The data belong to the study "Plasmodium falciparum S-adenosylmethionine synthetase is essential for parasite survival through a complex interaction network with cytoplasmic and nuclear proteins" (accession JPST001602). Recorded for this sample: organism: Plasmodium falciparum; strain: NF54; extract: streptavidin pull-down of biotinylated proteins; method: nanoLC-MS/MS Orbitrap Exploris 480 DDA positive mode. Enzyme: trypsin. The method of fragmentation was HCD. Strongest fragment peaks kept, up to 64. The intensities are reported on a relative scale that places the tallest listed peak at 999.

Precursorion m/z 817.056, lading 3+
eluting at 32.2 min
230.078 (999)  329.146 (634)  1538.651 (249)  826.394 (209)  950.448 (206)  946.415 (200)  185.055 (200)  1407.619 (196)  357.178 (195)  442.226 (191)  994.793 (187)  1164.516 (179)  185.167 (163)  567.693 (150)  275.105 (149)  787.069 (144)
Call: DNVIVQEIMNEDVNEKDTESK - highly likely, 90%
Calculated mass: 2448.1326 Da
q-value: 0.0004
Order taken from the database: D1-N2, V5-E7, N10-E11, D12-V13, N14-K21
Peak labels:
230.078 (999)[b2]  329.146 (634)[b3]  1538.651 (249)[y13]  826.394 (209)[y14(2+)]  950.448 (206)[y8]  946.415 (200)[y16-NH3(2+)]  185.055 (200)[none]  1407.619 (196)[y12]  357.178 (195)[int. VQE]  442.226 (191)[b4]  994.793 (187)[none]  1164.516 (179)[y10]  185.167 (163)[none]  567.693 (150)[none]  275.105 (149)[none]  787.069 (144)[none]